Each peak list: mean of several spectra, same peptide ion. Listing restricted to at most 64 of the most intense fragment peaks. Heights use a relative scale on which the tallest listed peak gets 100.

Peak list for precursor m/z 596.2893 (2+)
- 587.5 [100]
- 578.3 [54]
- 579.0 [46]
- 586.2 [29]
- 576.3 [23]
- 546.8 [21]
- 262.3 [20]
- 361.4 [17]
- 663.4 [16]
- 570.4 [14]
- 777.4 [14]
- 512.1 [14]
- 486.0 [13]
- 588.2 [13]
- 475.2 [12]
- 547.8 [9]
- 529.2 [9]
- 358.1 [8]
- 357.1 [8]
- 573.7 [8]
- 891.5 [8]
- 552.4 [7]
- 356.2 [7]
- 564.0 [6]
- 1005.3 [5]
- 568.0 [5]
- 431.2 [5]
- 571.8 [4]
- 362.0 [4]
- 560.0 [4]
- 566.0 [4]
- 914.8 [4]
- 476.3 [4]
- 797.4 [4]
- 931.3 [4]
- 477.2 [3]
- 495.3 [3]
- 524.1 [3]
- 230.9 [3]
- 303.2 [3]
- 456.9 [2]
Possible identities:
#1 VSNNNSTNVSR - 0.99
Share of listed intensity explained: 49%; Cleavages seen: 9 of 10; Source protein: THO complex subunit 2 (tho2, Q09779); Residues: 1485-1495
Fragment assignments: 587.5 is precursor-18^2; 576.3 is y5; 546.8 is y10^2; 262.3 is y2; 361.4 is y3; 663.4 is y6; 777.4 is y7; 512.1 is b5-17; 475.2 is y4; 529.2 is b5; 891.5 is y8; 1005.3 is y9; 476.3 is y4 13C

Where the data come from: The biological material was derived from Schizosaccharomyces pombe. The method of fragmentation was CID. Fragment masses are of low resolution, good to about 0.5 m/z.